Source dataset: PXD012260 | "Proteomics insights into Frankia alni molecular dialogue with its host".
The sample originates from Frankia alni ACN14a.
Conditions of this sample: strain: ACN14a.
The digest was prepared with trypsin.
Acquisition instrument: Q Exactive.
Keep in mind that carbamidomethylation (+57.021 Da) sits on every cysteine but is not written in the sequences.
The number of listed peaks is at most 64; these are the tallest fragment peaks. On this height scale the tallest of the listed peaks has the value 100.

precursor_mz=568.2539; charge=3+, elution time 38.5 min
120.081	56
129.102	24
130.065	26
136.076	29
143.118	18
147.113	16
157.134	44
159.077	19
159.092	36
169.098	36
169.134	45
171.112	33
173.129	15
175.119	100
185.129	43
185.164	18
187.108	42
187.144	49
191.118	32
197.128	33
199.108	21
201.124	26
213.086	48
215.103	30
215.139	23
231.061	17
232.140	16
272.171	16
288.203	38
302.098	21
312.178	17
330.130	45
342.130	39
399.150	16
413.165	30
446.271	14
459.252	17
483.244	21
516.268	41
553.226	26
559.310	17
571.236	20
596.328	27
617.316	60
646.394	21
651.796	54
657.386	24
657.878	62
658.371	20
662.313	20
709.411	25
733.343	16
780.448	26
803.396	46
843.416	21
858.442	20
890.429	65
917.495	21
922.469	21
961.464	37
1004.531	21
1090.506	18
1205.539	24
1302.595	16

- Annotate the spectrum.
  175.119 y1 +R, 312.178 y2 +H, 516.268 y4 +GF, 617.316 y5 +T, 803.396 y6 +W, 890.429 y7 +S, 961.464 y8 +A, 1090.506 y9 +E, 1205.539 y10 +D, 1302.595 y11 +P, 651.796 y11++, 215.103 b2 +VD, 330.130 b3 +D, 187.108 a2, 302.098 internal-DDA, 342.130 internal-PDE, 399.150 internal-DDAP, 413.165 internal-APDE, 120.081 imm. F, 159.092 imm. W

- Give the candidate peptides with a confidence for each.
  VDDAPDEASWTGFHR
How sure: near certain
Alternatives: nothing close

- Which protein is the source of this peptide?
  Lipoprotein (FRAAL1402, Q0RQW2), residues 149 to 163.

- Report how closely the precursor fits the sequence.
  Computed m/z 568.2534, giving +0.9 ppm error.

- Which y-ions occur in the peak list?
  y1, y2, y4, y5, y6, y7, y8, y9, y10 and y11.

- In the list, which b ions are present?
  b2 and b3.